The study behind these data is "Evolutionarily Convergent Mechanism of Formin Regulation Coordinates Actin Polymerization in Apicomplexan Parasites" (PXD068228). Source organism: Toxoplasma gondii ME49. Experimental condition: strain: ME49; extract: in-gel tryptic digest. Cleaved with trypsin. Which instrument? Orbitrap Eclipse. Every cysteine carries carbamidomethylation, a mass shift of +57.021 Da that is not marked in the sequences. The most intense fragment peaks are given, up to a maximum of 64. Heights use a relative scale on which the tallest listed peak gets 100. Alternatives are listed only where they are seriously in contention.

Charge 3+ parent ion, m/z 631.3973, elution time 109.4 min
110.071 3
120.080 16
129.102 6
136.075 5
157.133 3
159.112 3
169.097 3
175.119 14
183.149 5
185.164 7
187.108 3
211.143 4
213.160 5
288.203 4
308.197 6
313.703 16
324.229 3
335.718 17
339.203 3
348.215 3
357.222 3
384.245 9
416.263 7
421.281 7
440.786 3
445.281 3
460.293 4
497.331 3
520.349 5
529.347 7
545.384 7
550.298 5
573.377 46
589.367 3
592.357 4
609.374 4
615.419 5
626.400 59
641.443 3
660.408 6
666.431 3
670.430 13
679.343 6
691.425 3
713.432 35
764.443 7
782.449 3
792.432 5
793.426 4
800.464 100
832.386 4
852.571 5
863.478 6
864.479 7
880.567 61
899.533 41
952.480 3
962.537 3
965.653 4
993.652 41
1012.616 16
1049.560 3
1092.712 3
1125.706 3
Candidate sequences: {"KFALLPPLLVSSPLQLR": "secure, 99%"}
Formula: C91H154N22O21
Calculated mass: 1891.1659 Da
Error: +2.2 ppm
Share of listed intensity explained: 87%
Backbone bonds with an ion: 13 of 16
Protein: Non-specific serine/threonine protein kinase (TGME49_268370, S8F440)
Location: 1651-1667
Organism: Toxoplasma gondii
Peak labels: 120.080 F immonium; 159.112 int. VS-CO; 169.097 int. VS-H2O; 175.119 y1; 183.149 int. LP-CO; 185.164 int. LV-CO; 187.108 int. VS; 211.143 int. LP; 213.160 int. LV; 288.203 y2; 308.197 int. LPP; 313.703 y5 2+; 324.229 int. LLP; 335.718 b6 2+; 339.203 int. PLQ; 348.215 y6-H2O 2+; 357.222 y6 2+; 384.245 b7 2+; 416.263 y3; 421.281 int. LLPP; 440.786 b8 2+; 445.281 int. FALL; 460.293 b4; 497.331 b9 2+; 520.349 int. PPLLV; 529.347 y4; 545.384 a5; 573.377 b5; 609.374 y5-NH3; 626.400 y5; 660.408 y12 2+; 670.430 b6; 713.432 y6; 782.449 y7-H2O; 800.464 y7; 852.571 a8; 880.567 b8; 899.533 y8; 965.653 a9; 993.652 b9; 1012.616 y9; 1092.712 b10; 1125.706 y10